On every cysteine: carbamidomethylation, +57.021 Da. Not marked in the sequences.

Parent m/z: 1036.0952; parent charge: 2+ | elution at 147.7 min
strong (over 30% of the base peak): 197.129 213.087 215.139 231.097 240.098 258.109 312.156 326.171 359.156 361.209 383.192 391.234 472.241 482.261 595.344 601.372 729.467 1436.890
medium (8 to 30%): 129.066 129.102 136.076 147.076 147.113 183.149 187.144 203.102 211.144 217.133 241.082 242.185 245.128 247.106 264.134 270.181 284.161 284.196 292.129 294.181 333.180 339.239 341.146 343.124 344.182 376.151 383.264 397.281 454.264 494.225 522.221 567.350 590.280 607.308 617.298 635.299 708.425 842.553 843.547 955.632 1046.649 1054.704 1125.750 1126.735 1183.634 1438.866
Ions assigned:
  129.10 y1-H2O
  136.08 immonium Y
  147.11 y1
  187.14 a2
  197.13 b2-H2O
  215.14 b2
  270.18 internal VAV
  284.20 internal AVI
  294.18 y2
  312.16 internal PDV
  326.17 b3-H2O
  339.24 internal IKP
  341.15 internal TEQ-H2O
  344.18 b3
  359.16 internal TEQ
  376.15 internal YPD
  383.19 internal PDVA
  383.26 internal VAVI
  391.23 y3
  397.28 internal AVII
  472.24 b4
  482.26 internal PDVAV
  522.22 internal TEQY
  595.34 internal PDVAVI
  601.37 y5
  607.31 a5
  617.30 b5-H2O
  635.30 b5
  729.47 y6
  842.55 y7
  955.63 y8
  1054.70 y9
  1125.75 y10
  1436.89 y13
Peptide call: ITEQYPDVAVIIKPLPFK, 99%
Mods: none
Monoisotopic mass: 2070.1765 Da
Error: -0.3 ppm
Bonds covered: 13 of 17
Protein's organism: Proteus mirabilis

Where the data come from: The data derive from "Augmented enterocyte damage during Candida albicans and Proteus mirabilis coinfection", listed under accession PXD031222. Species in the dataset: Candida albicans and Proteus mirabilis HI4320. Experimental condition: strain: HI4320; medium: KBM cell culture medium; treatment: none (unconditioned medium); time: 5 h. Digested with trypsin. Mass spectrometer used: Q Exactive HF.